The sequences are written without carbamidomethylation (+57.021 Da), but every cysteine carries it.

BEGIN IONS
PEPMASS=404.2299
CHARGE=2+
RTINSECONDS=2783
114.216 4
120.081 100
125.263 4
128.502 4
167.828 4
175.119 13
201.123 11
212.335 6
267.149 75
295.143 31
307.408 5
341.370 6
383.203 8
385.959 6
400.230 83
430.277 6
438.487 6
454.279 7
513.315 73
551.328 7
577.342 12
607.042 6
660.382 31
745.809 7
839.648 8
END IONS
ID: FFIPQR
How sure: probable
PTMs: none
Monoisotopic mass: 806.4439 Da
Precursor error: +1.7 ppm
Share of listed intensity explained: 79%
Protein match: 17-beta-hydroxysteroid dehydrogenase 13 (HSD17B13, Q7Z5P4)
Residues: 25-30
Residues the ladder does not order: P4-Q5
Fragment annotation: immonium F = 120.081, y1 = 175.119, a2 = 267.149, b2 = 295.143, y3-NH3 = 383.203, y3 = 400.230, y4 = 513.315, y5 = 660.382

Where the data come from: Material from Homo sapiens was analysed. Protease used: trypsin. Peptide fragmentation: HCD.